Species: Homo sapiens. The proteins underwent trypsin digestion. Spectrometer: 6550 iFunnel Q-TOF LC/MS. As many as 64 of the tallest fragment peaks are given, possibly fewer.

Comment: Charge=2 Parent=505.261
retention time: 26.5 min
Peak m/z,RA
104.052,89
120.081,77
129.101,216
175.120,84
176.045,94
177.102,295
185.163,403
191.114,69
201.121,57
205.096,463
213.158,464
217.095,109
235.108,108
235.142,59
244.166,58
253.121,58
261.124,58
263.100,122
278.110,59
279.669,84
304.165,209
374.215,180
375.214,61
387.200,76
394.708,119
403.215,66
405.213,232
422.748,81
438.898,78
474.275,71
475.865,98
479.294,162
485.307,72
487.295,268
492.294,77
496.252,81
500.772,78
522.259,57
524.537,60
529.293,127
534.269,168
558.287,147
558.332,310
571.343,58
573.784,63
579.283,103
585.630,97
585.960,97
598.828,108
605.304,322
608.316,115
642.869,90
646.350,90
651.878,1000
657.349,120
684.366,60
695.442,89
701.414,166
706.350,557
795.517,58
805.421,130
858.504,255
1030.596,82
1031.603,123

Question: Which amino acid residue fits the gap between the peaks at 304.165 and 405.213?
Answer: The separation is 101.048, consistent with threonine (T) at residue mass 101.048.

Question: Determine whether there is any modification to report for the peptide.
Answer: Nope.

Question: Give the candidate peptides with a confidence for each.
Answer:
1. GFVTADMIR - firm

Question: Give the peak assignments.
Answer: 175.120 = y(1), 534.269 = y(4), 605.304 = y(5), 706.350 = y(6), 805.421 = y(7), 403.215 = y(7)^2+, 205.096 = b(2), 304.165 = b(3), 405.213 = b(4), 387.200 = b(4)-18, 177.102 = a(2), 496.252 = parent-18^2+, 104.052 = M immonium, 120.081 = F immonium
Likely also present: IVGSKPLYVALAQR, charge 3, m/z 505.64; its peaks: 213.158 = b(2), 374.215 = y(3), 485.307 = b(5), 487.295 = y(4), 558.332 = y(5), 695.442 = b(7), 858.504 = b(8), 1030.596 = y(9)